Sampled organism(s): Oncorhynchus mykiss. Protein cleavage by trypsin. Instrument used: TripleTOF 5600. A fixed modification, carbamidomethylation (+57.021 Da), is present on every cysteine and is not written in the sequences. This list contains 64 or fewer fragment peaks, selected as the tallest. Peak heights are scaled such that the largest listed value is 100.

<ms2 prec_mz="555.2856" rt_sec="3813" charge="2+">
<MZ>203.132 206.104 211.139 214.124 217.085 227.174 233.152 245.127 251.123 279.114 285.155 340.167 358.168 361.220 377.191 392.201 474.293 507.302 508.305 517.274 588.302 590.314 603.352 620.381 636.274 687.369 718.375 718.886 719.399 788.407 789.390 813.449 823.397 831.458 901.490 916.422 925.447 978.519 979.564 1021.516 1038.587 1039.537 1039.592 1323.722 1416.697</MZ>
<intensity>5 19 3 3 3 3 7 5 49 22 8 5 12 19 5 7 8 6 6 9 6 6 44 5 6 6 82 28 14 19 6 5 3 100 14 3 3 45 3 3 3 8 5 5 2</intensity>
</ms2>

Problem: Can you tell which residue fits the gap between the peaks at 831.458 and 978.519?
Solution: The match is phenylalanine (F): gap 147.061, residue mass 147.068.

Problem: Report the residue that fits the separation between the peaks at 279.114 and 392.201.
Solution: The residue matching the gap of 113.087 is leucine or isoleucine (L/I), residue mass 113.084.

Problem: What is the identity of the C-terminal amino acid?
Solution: R (arginine).

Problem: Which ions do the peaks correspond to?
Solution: 361.220 y3 +VSR | 603.352 y5 +EI | 718.375 y6 +D | 831.458 y7 +L | 978.519 y8 +F | 279.114 b2 +MF | 392.201 b3 +L | 636.274 b5 +DE | 245.127 y2-NH3 | 813.449 y7-H2O | 251.123 a2

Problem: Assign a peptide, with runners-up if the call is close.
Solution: MFLDEIVSR (prob. 99%)

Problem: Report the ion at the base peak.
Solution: mz=831.458; ion=y7; description=the last 7 residues (LDEIVSR), charge 1+